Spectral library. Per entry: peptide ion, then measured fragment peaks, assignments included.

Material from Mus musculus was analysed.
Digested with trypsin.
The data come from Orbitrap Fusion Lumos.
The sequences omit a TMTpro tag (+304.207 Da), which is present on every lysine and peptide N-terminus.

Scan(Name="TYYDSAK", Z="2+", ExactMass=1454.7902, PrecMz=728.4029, mz_array=[110.0709,136.0758,173.1493,175.1191,179.1697,230.1703,232.1771,233.1803,243.1353,271.1289,290.1843,299.1387,305.2146,321.2097,323.2256,336.2213,362.2363,378.2681,388.2520,388.2886,400.1718,406.2625,451.3205,499.2392,522.3577,525.2994,541.3313,551.3156,569.3260,605.3964,609.3900,621.4396,690.4479,704.3930,710.4324,719.8959,724.4169,732.3883,847.4164,850.6023,887.4803,890.4025,906.4445,934.4502,977.4922,987.4756,1005.4845,1023.4982,1050.5426,1063.4906,1070.5250,1134.5800,1137.5170,1151.5903,1201.6500,1208.6018,1223.6265,1226.6390,1277.6470,1280.6545,1294.6630,1294.8280,1295.6632,1297.8416], intensity_array=[0.16,0.06,0.07,0.05,0.06,0.60,0.12,0.26,0.04,0.14,0.04,0.06,0.51,0.10,0.06,0.09,0.14,0.15,0.08,0.20,0.12,0.62,0.70,0.07,0.38,0.04,0.14,0.08,0.38,0.06,1.00,0.04,0.16,0.12,0.24,0.07,0.38,0.32,0.80,0.04,0.32,0.05,0.06,0.32,0.08,0.10,0.30,0.12,0.27,0.05,0.05,0.04,0.04,0.23,0.04,0.04,0.08,0.17,0.08,0.06,0.37,0.05,0.83,0.04], assignment=["","Imm-Y","","","","","","","","","","","intact tag","","","","","a1","","","","b1","y1","","y2","","a2","b2-H2O","b2","","y3","","","a3","","prec-NH3++","y4","b3","b4","","y5","","","b5","a6","b6-H2O","b6","","y6","","","","","","","","","","","","","","",""])
Conf.: high